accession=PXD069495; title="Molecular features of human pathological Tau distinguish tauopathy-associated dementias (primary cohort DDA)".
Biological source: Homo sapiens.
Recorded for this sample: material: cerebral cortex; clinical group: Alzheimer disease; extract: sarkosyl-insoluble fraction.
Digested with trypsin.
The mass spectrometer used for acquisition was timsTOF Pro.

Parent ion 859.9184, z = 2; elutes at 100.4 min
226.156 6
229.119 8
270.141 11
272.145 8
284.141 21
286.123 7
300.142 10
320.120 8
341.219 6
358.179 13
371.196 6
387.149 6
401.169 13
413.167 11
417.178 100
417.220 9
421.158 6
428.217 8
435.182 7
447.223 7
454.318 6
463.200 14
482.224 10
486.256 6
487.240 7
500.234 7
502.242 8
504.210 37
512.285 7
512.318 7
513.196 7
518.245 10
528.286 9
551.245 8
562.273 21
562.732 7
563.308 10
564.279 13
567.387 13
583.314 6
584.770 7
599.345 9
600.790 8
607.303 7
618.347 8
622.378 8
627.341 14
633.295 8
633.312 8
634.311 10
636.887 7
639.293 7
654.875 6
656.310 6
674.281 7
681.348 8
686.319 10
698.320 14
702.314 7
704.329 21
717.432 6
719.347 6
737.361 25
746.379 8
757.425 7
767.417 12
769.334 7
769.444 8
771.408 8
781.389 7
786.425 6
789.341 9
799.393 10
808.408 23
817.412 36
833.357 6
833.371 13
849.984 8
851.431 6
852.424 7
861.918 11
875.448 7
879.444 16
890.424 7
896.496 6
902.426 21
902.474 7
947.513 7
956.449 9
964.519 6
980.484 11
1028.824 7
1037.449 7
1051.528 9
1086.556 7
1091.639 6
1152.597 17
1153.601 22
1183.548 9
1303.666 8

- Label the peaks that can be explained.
  320.120: y2
417.178: y3
504.210: y4
789.341: y7
902.426: y8
518.245: b5
704.329: b6
817.412: b7
656.310: y6-H2O
401.169: b4-H2O
500.234: b5-H2O
686.319: b6-H2O
799.393: b7-H2O
528.286: int EVWL

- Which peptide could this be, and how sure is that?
    TTSEVWLIDGLSPWD (prob. 0.99)

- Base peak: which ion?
  Ion y3 is the peak at m/z 417.178: the last 3 residues (PWD), charge 1+.

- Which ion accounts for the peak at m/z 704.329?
  m/z 704.329 is assigned as b6, that is, the first 6 residues (TTSEVW), charge 1+.

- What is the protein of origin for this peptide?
  Prolyl endopeptidase-like (PREPL, Q4J6C6), residues 273 to 287.

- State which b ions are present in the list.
  b5, b6 and b7.